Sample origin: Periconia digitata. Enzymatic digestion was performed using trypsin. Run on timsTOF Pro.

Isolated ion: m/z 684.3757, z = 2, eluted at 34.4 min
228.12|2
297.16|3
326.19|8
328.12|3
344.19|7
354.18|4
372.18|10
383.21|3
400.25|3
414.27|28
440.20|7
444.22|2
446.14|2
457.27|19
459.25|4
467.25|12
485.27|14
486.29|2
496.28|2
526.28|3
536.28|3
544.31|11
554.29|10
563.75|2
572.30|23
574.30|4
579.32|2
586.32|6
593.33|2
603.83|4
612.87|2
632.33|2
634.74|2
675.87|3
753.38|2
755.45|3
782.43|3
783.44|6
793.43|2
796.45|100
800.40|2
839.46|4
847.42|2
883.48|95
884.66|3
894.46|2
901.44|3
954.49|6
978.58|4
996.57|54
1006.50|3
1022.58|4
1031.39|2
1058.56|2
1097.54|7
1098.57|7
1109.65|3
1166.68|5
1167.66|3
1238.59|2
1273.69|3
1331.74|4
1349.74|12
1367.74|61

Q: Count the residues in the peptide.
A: 15 residues long.

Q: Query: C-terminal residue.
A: The residue is lysine (K).

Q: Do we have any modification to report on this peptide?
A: No reportable modification.

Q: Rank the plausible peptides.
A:
#1 GSGGLLSPLGDPLGK: high

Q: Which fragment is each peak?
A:
414.27,y4
586.32,y6
796.45,y8
883.48,y9
996.57,y10
1109.65,y11
1166.68,y12
372.18,b5
485.27,b6
572.30,b7
782.43,b9
839.46,b10
954.49,b11
603.83,y13-NH3++
354.18,b5-H2O
467.25,b6-H2O
554.29,b7-H2O
344.19,a5
544.31,a7
675.87,p-NH3++
1367.74,p
593.33,PLGDPL internal

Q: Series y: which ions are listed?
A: y4, y6, y8, y9, y10, y11 and y12.